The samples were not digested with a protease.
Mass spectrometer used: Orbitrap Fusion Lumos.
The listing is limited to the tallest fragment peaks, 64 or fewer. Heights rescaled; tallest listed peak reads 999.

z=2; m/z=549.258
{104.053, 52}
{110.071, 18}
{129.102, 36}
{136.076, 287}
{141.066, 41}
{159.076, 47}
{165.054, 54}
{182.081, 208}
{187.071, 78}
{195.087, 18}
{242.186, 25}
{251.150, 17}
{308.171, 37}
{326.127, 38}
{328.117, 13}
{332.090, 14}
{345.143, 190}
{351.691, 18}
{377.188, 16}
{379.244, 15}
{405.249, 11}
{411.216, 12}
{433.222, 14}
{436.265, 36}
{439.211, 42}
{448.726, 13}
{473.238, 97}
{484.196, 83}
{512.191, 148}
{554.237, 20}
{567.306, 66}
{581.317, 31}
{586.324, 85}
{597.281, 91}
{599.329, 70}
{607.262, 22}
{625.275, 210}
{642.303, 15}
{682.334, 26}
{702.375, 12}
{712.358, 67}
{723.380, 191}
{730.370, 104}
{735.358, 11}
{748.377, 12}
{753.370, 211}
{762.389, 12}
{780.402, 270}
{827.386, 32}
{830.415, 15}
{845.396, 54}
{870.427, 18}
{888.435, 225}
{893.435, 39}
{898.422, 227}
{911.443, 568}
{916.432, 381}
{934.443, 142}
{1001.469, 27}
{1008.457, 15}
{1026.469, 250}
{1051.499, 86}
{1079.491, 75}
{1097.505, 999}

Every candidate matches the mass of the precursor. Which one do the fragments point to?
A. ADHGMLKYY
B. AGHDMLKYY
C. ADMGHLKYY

C, i.e. ADMGHLKYY.

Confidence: almost certain, 99%
Assignments: y1 182.081, y2 345.143, y3 473.238, y4 586.324, y5 723.380, y6 780.402, y7 911.443, y8 1026.469, b2 187.071, b5 512.191, b6 625.275, b7 753.370, b7(2+) 377.188, b8 916.432, y8-H2O 1008.457, b6-H2O 607.262, b7-H2O 735.358, b8-H2O 898.422, a2 159.076, a5 484.196, a6 597.281, a8 888.435, precursor 1097.505, int. GH 195.087, int. LK 242.186, int. HL 251.150, int. GHL 308.171, int. MGH 326.127, int. HLK 379.244, int. LKY 405.249, int. GHLK 436.265, int. MGHL 439.211, imm. M 104.053, imm. H 110.071, imm. Y 136.076